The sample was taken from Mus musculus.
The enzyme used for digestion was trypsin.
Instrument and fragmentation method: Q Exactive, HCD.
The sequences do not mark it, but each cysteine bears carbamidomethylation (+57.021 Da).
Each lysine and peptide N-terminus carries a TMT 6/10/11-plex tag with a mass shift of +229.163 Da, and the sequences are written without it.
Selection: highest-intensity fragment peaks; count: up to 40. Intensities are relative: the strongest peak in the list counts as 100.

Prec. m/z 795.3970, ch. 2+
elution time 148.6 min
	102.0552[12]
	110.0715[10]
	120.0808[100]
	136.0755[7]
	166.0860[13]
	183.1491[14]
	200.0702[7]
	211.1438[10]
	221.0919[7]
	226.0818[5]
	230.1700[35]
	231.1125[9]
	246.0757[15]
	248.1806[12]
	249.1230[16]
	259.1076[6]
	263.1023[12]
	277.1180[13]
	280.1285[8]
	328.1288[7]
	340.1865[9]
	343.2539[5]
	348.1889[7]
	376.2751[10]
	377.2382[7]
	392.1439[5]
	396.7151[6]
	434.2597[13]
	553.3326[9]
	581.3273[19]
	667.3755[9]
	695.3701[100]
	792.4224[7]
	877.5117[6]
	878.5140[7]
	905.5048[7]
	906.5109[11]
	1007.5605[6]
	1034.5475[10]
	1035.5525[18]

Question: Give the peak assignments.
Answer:
* 102.0552 = immonium E
* 120.0808 = immonium F
* 166.0860 = y1
* 183.1491 = internal PL-CO
* 211.1438 = internal PL
* 230.1700 = whole tag
* 249.1230 = internal EF-CO
* 259.1076 = internal EF-H2O
* 263.1023 = y2-NH3
* 277.1180 = internal EF
* 280.1285 = y2
* 340.1865 = internal PLE
* 377.2382 = b1
* 392.1439 = y3-NH3
* 434.2597 = b2
* 553.3326 = a3
* 581.3273 = b3
* 667.3755 = a4
* 695.3701 = b4
* 792.4224 = b5
* 877.5117 = a6
* 905.5048 = b6
* 1034.5475 = b7

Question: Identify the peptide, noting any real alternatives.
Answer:
- FGFNPLEFENF, probability 99%

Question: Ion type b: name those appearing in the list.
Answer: b1, b2, b3, b4, b5, b6 and b7.